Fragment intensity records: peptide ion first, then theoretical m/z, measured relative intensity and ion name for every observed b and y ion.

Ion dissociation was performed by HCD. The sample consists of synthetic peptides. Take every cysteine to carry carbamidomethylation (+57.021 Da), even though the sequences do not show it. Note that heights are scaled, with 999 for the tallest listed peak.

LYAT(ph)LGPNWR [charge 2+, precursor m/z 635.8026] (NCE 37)
[
629.315,999 y5
277.155,330 b2
742.399,270 y6
572.294,260 y4
175.119,190 y1
315.161,40 y5(2+)
361.198,40 y2
]

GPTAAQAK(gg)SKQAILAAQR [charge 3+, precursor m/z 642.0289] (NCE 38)
[
742.457,999 y7
1085.643,969 y10
870.516,879 y8
558.336,859 y5
671.420,619 y6
155.081,569 b2
445.252,519 y4
799.460,440 y14(2+)
256.129,400 b3
699.912,400 y12(2+)
998.611,390 y9
664.394,280 y11(2+)
834.979,280 y15(2+)
885.503,270 y16(2+)
374.215,240 y3
175.119,220 y1
1327.781,220 y11
1398.818,150 y12
327.166,140 b4
763.942,130 y13(2+)
398.203,90 b5
839.437,80 b8
303.178,70 y2
499.809,50 y9(2+)
543.325,30 y10(2+)
526.262,20 b6
]

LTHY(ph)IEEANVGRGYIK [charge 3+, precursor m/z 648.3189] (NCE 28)
[
842.380,999 b14(2+)
796.379,957 y13(2+)
864.909,957 y14(2+)
147.113,750 y1
898.922,750 b15(2+)
693.404,500 y6
674.865,458 y12(2+)
489.280,375 y9(2+)
595.228,375 b4
966.397,375 b7
215.139,291 b2
553.801,250 y10(2+)
618.323,250 y11(2+)
760.848,250 b13(2+)
352.198,208 b3
792.473,208 y7
906.516,208 y8
260.197,167 y2
708.312,167 b5
837.354,167 b6
915.433,167 y15(2+)
1037.434,167 b8
453.761,83 y8(2+)
483.702,83 b7(2+)
1151.477,83 b9
]

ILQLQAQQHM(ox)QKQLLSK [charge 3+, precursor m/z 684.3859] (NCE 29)
[
848.962,999 y14(2+)
912.991,779 y15(2+)
728.390,480 y12(2+)
227.175,450 b2
355.234,450 b3
792.420,440 y13(2+)
969.533,230 y16(2+)
234.145,160 y2
347.229,100 y3
692.872,100 y11(2+)
147.113,80 y1
460.313,80 y4
588.372,80 y5
468.318,70 b4
564.813,50 y9(2+)
796.422,50 b13(2+)
1128.619,50 y9
628.843,40 y10(2+)
732.393,40 b12(2+)
953.022,40 b16(2+)
496.284,30 y8(2+)
716.466,30 y6
852.964,30 b14(2+)
991.560,30 y8
596.377,20 b5
844.525,20 y7
909.506,20 b15(2+)
]

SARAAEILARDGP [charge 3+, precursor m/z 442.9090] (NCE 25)
[
515.257,999 y5
586.294,859 b6
628.341,659 y6
699.378,559 b7
314.674,220 y6(2+)
444.220,110 y4
293.651,90 b6(2+)
315.178,70 b3
457.252,70 b5
606.328,70 b12(2+)
350.193,60 b7(2+)
741.425,60 y7
116.071,40 y1
371.216,30 y7(2+)
520.304,30 b10(2+)
173.092,20 y2
229.130,20 b5(2+)
258.132,20 y5(2+)
577.817,20 b11(2+)
812.462,20 b8
406.735,10 b8(2+)
584.825,10 y11(2+)
]

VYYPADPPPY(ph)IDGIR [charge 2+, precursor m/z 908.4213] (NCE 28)
[
1107.523,999 y9
554.265,839 y9(2+)
263.139,220 b2
1010.471,160 y8
505.739,120 y8(2+)
345.224,110 y3
695.824,110 y12(2+)
777.355,80 y13(2+)
1390.640,80 y12
913.418,60 y7
426.202,50 b3
611.779,40 y10(2+)
709.319,40 b6
1222.550,40 y10
175.119,20 y1
]

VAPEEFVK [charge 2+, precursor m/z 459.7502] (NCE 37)
[
374.697,999 y6(2+)
651.335,719 y5
147.113,569 y1
748.388,569 y6
171.113,500 b2
522.292,450 y4
393.250,380 y3
246.181,340 y2
819.425,80 y7
673.319,10 b6
]